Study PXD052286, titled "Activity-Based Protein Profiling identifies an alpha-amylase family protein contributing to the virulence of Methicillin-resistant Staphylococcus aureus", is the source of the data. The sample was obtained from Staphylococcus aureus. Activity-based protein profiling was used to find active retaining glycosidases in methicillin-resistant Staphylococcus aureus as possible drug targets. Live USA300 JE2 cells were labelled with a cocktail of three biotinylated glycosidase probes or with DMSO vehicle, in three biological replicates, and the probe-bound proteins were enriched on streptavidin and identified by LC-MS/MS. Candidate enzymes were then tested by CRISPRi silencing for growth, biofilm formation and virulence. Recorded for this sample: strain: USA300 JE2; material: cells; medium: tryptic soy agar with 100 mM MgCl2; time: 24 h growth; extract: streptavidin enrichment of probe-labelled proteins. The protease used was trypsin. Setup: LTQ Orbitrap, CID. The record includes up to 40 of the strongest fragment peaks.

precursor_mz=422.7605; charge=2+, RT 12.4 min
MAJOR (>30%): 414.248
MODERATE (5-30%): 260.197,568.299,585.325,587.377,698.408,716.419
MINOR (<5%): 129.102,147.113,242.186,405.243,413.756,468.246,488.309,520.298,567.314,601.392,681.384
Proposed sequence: KEVVELK
Probability correct: 98%
PTMs: none
Chemical formula: C38H69N9O12
Monoisotopic mass: 843.5066 Da
Error: -0.1 ppm
Matched intensity: 97%
Cleavages seen: 5 of 6
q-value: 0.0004
Protein: Small ribosomal subunit protein uS2 (rpsB, P66543)
Taxon: Staphylococcus aureus
Assigned peaks: 147.113 -> y1, 260.197 -> y2, 488.309 -> y4, 587.377 -> y5, 716.419 -> y6, 585.325 -> b5, 698.408 -> b6, 129.102 -> y1-H2O, 242.186 -> y2-H2O, 567.314 -> b5-H2O, 568.299 -> b5-NH3, 681.384 -> b6-NH3, 413.756 -> parent-H2O^2+, 414.248 -> parent-NH3^2+